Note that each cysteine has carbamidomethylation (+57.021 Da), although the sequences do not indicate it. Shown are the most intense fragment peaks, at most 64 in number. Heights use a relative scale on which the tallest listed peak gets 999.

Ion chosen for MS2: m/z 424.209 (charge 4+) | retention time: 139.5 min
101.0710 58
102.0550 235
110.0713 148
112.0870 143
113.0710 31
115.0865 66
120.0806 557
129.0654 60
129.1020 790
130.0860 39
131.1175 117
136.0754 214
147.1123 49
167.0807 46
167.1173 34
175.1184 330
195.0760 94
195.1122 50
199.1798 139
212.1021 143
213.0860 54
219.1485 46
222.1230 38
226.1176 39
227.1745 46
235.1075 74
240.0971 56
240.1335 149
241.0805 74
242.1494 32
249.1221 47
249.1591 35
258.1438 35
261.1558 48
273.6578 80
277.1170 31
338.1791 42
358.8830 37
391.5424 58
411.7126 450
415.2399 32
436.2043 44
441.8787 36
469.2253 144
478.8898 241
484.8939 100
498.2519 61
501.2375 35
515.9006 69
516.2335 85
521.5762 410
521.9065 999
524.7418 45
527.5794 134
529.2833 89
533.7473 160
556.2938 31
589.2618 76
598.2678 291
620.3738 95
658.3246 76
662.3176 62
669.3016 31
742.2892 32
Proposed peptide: IQEKEEDFENTRR
Confidence: 99%
Backbone bonds with an ion: 10 of 12
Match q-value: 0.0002
Precursor neutral mass: 1692.807 Da
Residues whose order the peaks leave open: N10-R12
Peak annotations: 175.1184: y1+, 273.6578: y4++, 338.1791: y5++, 411.7126: y6++, 469.2253: y7++, 533.7473: y8++, 598.2678: y9++, 662.3176: y10++, 441.8787: y10+++, 484.8939: y11+++, 527.5794: y12+++, 242.1494: b2+, 415.2399: y3-NH3+, 529.2833: y4-NH3+, 658.3246: y5-NH3+, 524.7418: y8-H2O++, 589.2618: y9-H2O++, 501.2375: internal ENTR, 101.0710: imm(Q), 102.0550: imm(E), 112.0870: imm(R-NH3), 120.0806: imm(F)

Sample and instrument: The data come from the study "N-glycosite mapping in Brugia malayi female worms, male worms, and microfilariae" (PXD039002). The sample was prepared from Brugia malayi. The sample: material: whole worms; time: adult male; treatment: PNGase F deglycosylation in 18O water; extract: total tryptic peptides (no enrichment). Enzymatic digestion was performed using trypsin. Instrument for these spectra: Q Exactive.